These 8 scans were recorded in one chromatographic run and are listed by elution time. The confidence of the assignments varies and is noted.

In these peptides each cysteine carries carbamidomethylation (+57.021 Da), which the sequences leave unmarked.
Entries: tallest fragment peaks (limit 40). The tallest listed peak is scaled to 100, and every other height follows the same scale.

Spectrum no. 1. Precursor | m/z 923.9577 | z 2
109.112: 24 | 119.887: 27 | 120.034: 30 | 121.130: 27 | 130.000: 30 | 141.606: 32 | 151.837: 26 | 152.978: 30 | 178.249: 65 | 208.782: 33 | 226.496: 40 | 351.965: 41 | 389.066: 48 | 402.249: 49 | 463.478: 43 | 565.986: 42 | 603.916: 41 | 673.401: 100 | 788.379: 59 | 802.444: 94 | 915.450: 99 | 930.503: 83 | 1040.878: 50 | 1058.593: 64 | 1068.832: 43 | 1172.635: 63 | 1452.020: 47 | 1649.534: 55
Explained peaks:
402.249  y3
673.401  y6
802.444  y7
930.503  y8
1058.593  y9
1172.635  y10
788.379  y13^2+
915.450  precursor-17^2+
Candidate: GTLNCENKQESLAINR - weak, 45%; or GTLNCENKQESLALNR - weak, 45%

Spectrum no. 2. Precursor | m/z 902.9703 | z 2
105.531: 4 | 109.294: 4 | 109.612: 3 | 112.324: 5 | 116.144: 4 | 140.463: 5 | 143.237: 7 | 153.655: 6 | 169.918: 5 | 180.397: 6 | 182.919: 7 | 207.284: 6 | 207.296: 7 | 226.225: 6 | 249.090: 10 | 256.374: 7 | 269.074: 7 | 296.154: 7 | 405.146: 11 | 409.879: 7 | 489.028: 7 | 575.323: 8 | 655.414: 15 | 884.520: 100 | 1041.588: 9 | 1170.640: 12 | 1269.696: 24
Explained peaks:
655.414  y6
1041.588  y9
1170.640  y10
1269.696  y11
249.090  b2
405.146  b4-18
Candidate: TM(+15.99)SSIVEEEKPQLVAK - strong, 90%
Theoretical neutral mass: 1803.9288 Da

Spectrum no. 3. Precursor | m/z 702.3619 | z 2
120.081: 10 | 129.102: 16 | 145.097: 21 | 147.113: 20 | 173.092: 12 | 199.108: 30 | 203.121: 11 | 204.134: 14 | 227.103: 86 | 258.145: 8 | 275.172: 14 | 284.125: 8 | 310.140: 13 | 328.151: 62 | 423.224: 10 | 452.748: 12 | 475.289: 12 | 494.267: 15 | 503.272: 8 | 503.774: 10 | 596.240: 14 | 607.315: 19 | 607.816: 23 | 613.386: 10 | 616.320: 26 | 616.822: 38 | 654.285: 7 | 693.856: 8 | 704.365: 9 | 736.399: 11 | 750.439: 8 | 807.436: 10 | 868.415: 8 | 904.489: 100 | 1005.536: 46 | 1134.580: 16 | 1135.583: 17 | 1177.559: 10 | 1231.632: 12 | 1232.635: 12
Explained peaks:
147.113  y1
204.134  y2
275.172  y3
475.289  y5
736.399  y7
807.436  y8
904.489  y9
452.748  y9^2+
1005.536  y10
503.272  y10^2+
1134.580  y11
1231.632  y12
616.320  y12^2+
173.092  b2
129.102  y1-18
258.145  y3-17
494.267  y10-18^2+
607.315  y12-18^2+
145.097  a2
199.108  internal-TP
227.103  internal-PE
310.140  internal-PET-18
328.151  internal-PET
120.081  immonium F
503.774  y10^2+ 13C
607.816  y12-18^2+ 13C
616.822  y12^2+ 13C
1135.583  y11 13C
1232.635  y12 13C
Candidate: TAPETPANFSIAGK - very strong, 99%
Theoretical neutral mass: 1402.7092 Da
Likely co-fragmented peptide: NSDSHITIIFEK, charge 2, m/z 702.36; its peaks: y3 423.224, b6 654.285, y6 750.439, b8 868.415

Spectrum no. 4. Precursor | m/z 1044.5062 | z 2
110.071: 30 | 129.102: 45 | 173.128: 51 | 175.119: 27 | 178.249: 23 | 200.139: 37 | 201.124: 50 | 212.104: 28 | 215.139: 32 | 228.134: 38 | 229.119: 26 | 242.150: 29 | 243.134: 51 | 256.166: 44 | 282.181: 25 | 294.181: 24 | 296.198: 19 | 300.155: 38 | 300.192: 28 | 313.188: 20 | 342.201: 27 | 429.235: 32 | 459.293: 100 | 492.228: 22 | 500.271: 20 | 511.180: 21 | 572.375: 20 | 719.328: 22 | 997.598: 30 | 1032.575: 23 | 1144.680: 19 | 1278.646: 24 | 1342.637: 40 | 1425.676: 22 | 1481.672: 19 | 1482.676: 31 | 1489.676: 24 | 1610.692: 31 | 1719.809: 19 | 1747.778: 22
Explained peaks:
459.293  y4
572.375  y5
1342.637  y11
1489.676  y12
201.124  b2
300.192  b3
429.235  b4
500.271  b5
129.102  y1-18
1032.575  y9-64
1278.646  y11-64
1425.676  y12-64
282.181  b3-18
173.128  a2
300.155  internal-VEA
313.188  internal-PSK
342.201  internal-IVE
Candidate: SIVEAVM(+15.99)MDTM(+15.99)FELPSKK - moderate, 70%; or SIVEAVM(+15.99)M(+15.99)DTMFELPSKK - very weak, 20%
Protein match: ATP-dependent Clp protease ATP-binding subunit ClpX (clpX, A0A0H5B2X5)

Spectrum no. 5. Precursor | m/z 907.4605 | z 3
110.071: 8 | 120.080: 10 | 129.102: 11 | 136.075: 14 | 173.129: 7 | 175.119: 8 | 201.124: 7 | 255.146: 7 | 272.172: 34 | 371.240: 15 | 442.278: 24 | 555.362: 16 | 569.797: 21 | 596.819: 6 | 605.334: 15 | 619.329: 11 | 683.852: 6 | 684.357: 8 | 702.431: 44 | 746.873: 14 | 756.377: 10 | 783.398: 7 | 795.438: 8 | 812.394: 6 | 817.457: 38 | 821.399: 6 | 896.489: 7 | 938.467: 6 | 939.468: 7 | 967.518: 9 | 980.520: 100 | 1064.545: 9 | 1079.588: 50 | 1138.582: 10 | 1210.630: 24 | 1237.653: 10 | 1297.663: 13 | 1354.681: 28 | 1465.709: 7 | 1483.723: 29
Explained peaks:
175.119  y1
272.172  y2
371.240  y3
442.278  y4
555.362  y5
702.431  y6
817.457  y7
980.520  y8
1079.588  y9
1210.630  y10
1297.663  y11
1354.681  y12
1483.723  y13
201.124  b2
795.438  b7
896.489  b8
967.518  b9
1138.582  b11
569.797  b11^2+
1237.653  b12
619.329  b12^2+
683.852  b13^2+
821.399  b16^2+
255.146  y2-17
596.819  y10-18^2+
1465.709  y13-18
1064.545  b10-17
746.873  b15-18^2+
812.394  b16-18^2+
173.129  a2
110.071  immonium H
120.080  immonium F
136.075  immonium Y
684.357  b13^2+ 13C
Candidate: LSDKTHLTANGVEGSMVYDFLAVPR - very strong, 99%
Theoretical neutral mass: 2719.3640 Da

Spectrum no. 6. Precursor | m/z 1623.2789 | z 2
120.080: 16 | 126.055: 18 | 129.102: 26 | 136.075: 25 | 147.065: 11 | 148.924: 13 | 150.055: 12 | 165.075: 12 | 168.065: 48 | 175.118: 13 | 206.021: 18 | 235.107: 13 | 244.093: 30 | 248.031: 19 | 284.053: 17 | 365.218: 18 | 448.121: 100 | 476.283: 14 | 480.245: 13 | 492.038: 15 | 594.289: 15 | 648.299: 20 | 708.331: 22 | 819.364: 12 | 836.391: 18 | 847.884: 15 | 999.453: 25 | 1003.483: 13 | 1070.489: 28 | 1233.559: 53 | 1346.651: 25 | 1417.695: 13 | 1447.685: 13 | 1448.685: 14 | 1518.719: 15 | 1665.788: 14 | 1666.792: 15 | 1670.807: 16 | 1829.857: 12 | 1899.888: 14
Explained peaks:
365.218  y3
480.245  y4
594.289  y5
708.331  y6
836.391  y7
999.453  y8
1070.489  y9
1447.685  y12
1518.719  y13
1665.788  y14
648.299  b5
1003.483  b8
1346.651  b11
1417.695  b12
129.102  y1-18
819.364  y7-17
235.107  internal-AY
244.093  internal-QD
120.080  immonium F
136.075  immonium Y
1448.685  y12 13C
1666.792  y14 13C
Candidate: FKEQDQNLTEIAYFATIYAYQNNDFAK - very strong, 99%
Theoretical neutral mass: 3244.5353 Da

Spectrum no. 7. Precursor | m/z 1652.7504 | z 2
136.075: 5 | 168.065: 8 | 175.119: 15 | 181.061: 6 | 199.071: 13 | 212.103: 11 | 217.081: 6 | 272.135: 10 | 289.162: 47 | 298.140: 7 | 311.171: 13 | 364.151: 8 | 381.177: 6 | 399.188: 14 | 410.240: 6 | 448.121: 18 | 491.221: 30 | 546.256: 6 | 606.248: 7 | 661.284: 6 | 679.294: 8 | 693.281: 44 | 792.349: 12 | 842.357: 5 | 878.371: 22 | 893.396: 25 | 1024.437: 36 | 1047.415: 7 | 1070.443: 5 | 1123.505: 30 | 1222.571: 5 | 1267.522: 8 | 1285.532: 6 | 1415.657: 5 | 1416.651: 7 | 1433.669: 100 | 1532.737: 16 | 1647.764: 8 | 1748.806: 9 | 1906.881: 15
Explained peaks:
175.119  y1
289.162  y2
491.221  y4
606.248  y5
1024.437  y9
1123.505  y10
1222.571  y11
1433.669  y13
1532.737  y14
1647.764  y15
1748.806  y16
272.135  y2-17
1415.657  y13-18
1416.651  y13-17
893.396  b8-17
199.071  internal-TD-18
212.103  internal-PN
217.081  internal-TD
311.171  internal-VPN
364.151  internal-TFD
410.240  internal-VPNV
136.075  immonium Y
Candidate: GLVTFDYNNNTLGM(+15.99)TDVPNVVM(+15.99)TVADSDNR - strong, 90%
Theoretical neutral mass: 3303.5024 Da
Protein match: DUF4595 domain-containing protein (PIOMA14_I_0883, A0A0S3UIS1)

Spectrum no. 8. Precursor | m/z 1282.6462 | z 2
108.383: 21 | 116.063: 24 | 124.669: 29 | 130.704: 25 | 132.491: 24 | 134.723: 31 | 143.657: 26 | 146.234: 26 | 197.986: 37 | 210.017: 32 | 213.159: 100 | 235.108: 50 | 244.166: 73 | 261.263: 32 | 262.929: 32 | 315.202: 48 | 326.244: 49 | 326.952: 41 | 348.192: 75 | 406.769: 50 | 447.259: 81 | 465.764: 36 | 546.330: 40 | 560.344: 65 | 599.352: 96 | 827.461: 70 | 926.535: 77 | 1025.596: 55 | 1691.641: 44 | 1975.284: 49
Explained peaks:
244.166  y2
315.202  y3
599.352  y6
827.461  y8
926.535  y9
1025.596  y10
213.159  b2
326.244  b3
560.344  b5
235.108  internal-YA
348.192  internal-IYA
447.259  internal-VIYA
Candidate: IVIYAVEEDECAFVVIDGNIAPK - strong, 90%
Theoretical neutral mass: 2563.2880 Da

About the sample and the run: Sample organism: Prevotella intermedia ATCC 25611 = DSM 20706. The sample: strain: ATCC 25611. Protein digestion was performed with trypsin. Acquired on Orbitrap Fusion Lumos.